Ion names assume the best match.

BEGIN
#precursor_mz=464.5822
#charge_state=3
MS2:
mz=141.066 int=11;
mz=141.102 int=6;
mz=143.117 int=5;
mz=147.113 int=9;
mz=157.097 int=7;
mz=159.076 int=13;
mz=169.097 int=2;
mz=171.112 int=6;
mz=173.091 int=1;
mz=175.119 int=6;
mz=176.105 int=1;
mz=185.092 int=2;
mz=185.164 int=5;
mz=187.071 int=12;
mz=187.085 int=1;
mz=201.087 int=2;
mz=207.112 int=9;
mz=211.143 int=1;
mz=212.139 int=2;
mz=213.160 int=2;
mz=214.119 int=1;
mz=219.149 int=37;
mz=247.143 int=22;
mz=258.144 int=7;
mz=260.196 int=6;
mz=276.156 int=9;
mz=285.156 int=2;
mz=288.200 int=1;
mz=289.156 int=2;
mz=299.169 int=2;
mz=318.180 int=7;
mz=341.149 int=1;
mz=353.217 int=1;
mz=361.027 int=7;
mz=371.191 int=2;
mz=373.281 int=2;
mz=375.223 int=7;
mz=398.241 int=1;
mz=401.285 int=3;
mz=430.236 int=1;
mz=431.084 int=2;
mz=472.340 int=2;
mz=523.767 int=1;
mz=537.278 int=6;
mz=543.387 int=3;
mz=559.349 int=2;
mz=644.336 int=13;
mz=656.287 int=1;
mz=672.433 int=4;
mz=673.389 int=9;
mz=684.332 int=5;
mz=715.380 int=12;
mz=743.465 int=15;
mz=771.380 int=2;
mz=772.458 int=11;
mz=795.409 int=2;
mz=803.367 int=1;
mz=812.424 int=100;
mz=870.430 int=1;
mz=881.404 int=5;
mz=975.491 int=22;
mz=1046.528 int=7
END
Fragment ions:
812.424,y7
219.149,a2
975.491,y8
247.143,b2
644.336,y5
715.380,y6
276.156,y2
147.113,y1
318.180,internal FVA
1046.528,y9
258.144,y2-H2O
171.112,internal VA
141.102,internal PA-CO
537.278,internal PAPRD
143.117,internal VA-CO
169.097,internal PA
523.767,y9^2
Ranked matches:
1. VFVAYPAPRDEK	confident
Modified residues: none; Chemical formula: C65H98N16O18; Monoisotopic mass: 1390.7245 Da; Precursor error: +0.2 ppm; Intensity explained: 60%; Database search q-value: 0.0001; From protein: Nucleolar GTP-binding protein 1 (nog-1, O44411)

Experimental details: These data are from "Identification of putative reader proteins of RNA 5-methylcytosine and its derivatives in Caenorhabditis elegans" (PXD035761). Sample source (organism): Caenorhabditis elegans. Sample details: material: whole worm lysate, RNA bait pulldown; time: gravid adult; medium: NGM plates with E. coli HB101. Proteolysis: trypsin. The mass spectrometer used for acquisition was Q Exactive. Where isotope peaks gave a fragment's charge, it was converted to its singly charged m/z.